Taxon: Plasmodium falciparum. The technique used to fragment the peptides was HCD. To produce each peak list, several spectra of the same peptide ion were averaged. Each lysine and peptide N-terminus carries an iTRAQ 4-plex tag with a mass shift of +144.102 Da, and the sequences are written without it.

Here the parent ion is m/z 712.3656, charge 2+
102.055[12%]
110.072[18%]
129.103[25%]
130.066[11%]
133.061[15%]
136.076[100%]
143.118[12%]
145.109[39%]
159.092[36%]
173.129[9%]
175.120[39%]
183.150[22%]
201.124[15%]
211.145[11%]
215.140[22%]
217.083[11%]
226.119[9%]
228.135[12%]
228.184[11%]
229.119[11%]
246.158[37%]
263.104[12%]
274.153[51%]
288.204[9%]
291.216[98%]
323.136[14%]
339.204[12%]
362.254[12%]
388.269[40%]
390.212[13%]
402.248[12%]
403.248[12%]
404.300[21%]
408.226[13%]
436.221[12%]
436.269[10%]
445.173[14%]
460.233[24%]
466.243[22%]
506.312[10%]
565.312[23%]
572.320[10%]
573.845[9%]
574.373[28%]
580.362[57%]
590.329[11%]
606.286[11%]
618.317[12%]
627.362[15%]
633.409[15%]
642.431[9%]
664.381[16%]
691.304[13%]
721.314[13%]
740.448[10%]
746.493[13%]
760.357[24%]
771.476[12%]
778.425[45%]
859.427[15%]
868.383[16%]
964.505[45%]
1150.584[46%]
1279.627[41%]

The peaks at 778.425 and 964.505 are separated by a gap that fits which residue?
The gap is 186.080, which matches tryptophan (W), residue mass 186.079.

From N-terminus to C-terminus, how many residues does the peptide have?
10 amino acid residues.

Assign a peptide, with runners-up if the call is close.
EWWNVVGSFR
Posterior probability: 99%

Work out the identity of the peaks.
102.055 → immonium E
145.109 → tag ion
159.092 → immonium W
175.120 → y1
246.158 → a1
274.153 → b1
460.233 → b2
466.243 → y4
565.312 → y5
618.317 → a3
664.381 → y6
760.357 → b4
778.425 → y7
859.427 → b5
964.505 → y8
1150.584 → y9

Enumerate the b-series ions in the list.
b1, b2, b4 and b5.

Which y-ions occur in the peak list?
y1, y4, y5, y6, y7, y8 and y9.